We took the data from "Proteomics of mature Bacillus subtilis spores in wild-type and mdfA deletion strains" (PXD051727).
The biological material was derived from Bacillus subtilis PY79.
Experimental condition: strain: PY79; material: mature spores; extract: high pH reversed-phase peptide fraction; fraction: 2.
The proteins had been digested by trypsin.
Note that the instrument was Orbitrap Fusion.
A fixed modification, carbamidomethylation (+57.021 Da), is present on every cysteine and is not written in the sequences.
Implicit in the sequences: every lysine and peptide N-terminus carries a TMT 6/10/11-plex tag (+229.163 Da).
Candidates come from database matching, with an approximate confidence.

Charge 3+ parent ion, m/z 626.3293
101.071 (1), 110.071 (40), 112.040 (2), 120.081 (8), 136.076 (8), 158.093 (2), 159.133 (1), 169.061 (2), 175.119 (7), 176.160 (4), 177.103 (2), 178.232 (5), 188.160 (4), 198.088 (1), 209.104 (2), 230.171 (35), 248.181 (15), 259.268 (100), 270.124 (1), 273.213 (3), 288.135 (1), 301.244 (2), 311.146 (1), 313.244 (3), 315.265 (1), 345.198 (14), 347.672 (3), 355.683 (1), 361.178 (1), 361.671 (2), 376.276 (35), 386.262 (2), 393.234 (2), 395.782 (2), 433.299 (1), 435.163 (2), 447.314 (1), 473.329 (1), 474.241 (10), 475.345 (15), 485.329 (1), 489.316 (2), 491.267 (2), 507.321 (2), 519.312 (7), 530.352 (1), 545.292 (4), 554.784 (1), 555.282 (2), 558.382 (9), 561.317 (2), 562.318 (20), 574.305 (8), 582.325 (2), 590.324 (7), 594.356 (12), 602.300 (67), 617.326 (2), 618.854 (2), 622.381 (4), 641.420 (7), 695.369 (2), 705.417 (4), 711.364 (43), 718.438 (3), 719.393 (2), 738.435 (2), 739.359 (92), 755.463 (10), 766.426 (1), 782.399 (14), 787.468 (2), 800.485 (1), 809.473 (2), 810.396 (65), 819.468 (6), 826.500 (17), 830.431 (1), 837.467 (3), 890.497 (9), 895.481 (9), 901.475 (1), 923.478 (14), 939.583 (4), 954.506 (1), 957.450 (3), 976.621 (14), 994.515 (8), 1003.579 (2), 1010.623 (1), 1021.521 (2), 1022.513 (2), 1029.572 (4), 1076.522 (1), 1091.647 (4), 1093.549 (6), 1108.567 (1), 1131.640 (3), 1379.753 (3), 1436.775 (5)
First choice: DEQHAIANM[+15.9949]M[+15.9949]VK
Confidence: very strong, 99%
Modified residues: oxidation on M9 and oxidation on M10
Chemical formula: C73[13C]8H135N19[15N]2O25S2
Monoisotopic mass: 1875.9588 Da
Cleavages seen: 11 of 11
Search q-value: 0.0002
Taxon: Bacillus subtilis
Observed mass: 1875.966 Da
Residues the ladder does not order: none
Matched peaks:
* 376.276 = y1
* 475.345 = y2
* 622.381 = y3
* 954.506 = y6
* 345.198 = b1
* 474.241 = b2
* 602.300 = b3
* 739.359 = b4
* 810.396 = b5
* 923.478 = b6
* 994.515 = b7
* 1108.567 = b8
* 554.784 = b8++
* 558.382 = y3-CH4SO
* 705.417 = y4-CH4SO
* 890.497 = y6-CH4SO
* 1003.579 = y7-CH4SO
* 361.178 = b4-H2O++
* 361.671 = b4-NH3++
* 574.305 = a3
* 711.364 = a4
* 782.399 = a5
* 895.481 = a6
* 209.104 = internal-HA
* 101.071 = imm(Q)
* 110.071 = imm(H)
* 230.171 = tag ion